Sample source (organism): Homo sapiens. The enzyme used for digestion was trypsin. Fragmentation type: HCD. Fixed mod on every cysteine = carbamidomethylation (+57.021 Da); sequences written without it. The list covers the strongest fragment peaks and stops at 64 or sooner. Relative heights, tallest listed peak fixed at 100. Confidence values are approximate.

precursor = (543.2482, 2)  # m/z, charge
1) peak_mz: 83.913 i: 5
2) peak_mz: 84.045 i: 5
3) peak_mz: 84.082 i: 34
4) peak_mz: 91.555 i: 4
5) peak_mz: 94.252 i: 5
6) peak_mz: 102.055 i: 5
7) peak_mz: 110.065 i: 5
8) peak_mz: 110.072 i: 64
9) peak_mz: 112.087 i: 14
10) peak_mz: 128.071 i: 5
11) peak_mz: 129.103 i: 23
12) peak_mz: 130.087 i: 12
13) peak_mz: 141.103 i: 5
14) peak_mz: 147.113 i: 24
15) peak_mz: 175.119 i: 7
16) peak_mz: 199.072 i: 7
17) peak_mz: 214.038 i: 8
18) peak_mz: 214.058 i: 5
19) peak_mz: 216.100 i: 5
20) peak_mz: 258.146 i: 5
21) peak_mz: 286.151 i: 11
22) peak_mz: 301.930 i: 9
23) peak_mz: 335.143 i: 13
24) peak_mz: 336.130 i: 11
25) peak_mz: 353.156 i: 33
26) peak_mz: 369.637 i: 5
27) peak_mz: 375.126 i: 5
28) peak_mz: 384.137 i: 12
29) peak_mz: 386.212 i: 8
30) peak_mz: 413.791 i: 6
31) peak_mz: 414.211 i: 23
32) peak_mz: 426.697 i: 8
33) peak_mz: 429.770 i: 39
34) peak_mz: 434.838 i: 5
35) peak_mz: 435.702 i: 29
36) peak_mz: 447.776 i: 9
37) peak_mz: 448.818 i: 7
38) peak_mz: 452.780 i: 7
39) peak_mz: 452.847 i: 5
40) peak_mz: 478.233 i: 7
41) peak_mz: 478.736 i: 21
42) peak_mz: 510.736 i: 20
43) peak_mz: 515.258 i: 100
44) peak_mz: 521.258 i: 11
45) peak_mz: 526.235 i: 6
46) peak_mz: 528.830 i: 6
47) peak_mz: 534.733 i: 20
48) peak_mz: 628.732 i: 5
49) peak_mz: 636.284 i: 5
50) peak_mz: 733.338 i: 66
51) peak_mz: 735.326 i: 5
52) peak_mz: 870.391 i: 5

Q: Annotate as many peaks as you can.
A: 147.113 is y1, 521.258 is y5, 636.284 is y6, 733.338 is y7, 870.391 is y8, 435.702 is y8^2, 216.100 is b2, 353.156 is b3, 129.103 is y1-H2O, 130.087 is y1-NH3, 258.146 is y2-H2O, 426.697 is y8-H2O^2, 199.072 is b2-NH3, 335.143 is b3-H2O, 336.130 is b3-NH3, 534.733 is p-NH3^2, 84.045 is imm(E-H2O), 84.082 is imm(K-NH3), 102.055 is imm(E), 110.072 is imm(H)

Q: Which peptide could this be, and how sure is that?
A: TNHPDSASEK - 99%

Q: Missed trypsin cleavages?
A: Zero missed sites.

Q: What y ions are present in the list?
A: y1, y5, y6, y7 and y8.